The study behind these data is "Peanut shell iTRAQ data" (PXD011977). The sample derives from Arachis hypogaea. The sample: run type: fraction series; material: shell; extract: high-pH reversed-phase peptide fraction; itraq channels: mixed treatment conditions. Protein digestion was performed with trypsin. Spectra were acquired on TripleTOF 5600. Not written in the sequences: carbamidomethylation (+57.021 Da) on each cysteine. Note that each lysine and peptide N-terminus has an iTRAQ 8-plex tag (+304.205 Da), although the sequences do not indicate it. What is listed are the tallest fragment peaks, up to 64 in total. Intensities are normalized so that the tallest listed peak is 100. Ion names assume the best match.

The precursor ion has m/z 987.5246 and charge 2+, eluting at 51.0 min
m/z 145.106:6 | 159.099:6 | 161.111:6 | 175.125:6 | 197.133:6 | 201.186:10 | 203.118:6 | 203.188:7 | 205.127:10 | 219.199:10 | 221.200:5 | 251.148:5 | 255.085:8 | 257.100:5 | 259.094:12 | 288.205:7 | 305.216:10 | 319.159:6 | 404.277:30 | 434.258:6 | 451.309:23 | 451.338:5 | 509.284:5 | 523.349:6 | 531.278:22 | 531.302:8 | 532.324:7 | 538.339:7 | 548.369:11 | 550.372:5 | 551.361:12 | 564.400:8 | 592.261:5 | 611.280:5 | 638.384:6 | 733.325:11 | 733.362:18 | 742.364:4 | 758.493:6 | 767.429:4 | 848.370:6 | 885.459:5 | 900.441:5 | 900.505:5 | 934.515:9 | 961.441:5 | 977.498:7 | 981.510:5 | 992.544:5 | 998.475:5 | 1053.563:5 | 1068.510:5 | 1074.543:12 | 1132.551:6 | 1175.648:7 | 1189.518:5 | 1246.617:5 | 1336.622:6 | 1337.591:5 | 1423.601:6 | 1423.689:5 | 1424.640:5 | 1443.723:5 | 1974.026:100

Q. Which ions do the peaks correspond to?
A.
288.205: y2+
404.277: b1+
523.349: a2+
638.384: b3+
733.362: y7+
767.429: b4-H2O+
848.370: y8+
961.441: y9+
1074.543: y10+
1336.622: y12+
1423.689: y13+
1443.723: b10+

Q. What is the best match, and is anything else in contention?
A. VFSFDLLDSDGGEIR (very high, 99%)